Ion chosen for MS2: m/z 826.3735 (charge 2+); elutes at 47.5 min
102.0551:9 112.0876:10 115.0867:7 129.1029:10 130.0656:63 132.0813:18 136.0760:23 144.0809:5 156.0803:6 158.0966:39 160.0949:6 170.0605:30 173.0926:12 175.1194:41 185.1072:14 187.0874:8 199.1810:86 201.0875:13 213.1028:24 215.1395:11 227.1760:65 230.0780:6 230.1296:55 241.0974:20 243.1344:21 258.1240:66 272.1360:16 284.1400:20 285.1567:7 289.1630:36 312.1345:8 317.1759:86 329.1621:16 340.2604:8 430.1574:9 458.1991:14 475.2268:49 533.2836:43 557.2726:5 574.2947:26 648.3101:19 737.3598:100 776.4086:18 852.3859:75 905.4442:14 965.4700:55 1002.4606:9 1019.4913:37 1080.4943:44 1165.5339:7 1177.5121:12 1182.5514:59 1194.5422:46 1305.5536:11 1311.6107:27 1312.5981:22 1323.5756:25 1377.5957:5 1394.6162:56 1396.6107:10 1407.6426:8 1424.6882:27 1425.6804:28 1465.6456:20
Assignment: WAAENDIDYVGENR
Reliability: 0.99
Mods: none
Elemental formula: C71H102N20O26
Error: +3.0 ppm
Explained intensity: 48%
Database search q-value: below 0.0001
Measured neutral mass: 1650.732 Da
Residues the ladder does not order: G11-E12
Annotation: 737.36 is y6+, 852.39 is y7+, 258.12 is b2+, 1394.62 is y12+, 965.47 is y8+, 230.13 is a2+, 475.23 is y4+, 1194.54 is y10+, 1080.49 is y9+, 175.12 is y1+, 289.16 is y2+, 574.29 is y5+, 1323.58 is y11+, 136.08 is imm(Y), 1465.65 is y13+, 329.16 is b3+, 272.14 is y2-NH3+, 458.20 is b4+, 201.09 is internal AE, 173.09 is internal AE-CO, 1177.51 is b10+, 112.09 is imm(R-NH3), 102.06 is imm(E), 430.16 is internal AEND, 230.08 is internal ND, 1377.60 is y12-NH3+, 557.27 is y5-NH3+
Apparently also in the isolation window: LILEYNEKDTWAR/2 at m/z 825.93, with 227.18 is b2+, 340.26 is b3+, 533.28 is y4+, 648.31 is y5+, 776.41 is y6+, 905.44 is y7+, 1019.49 is y8+, 1182.55 is y9+, 1424.69 is y11+

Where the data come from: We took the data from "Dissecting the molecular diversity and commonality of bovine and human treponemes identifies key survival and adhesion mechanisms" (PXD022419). Protein cleavage by trypsin. Run on Q Exactive.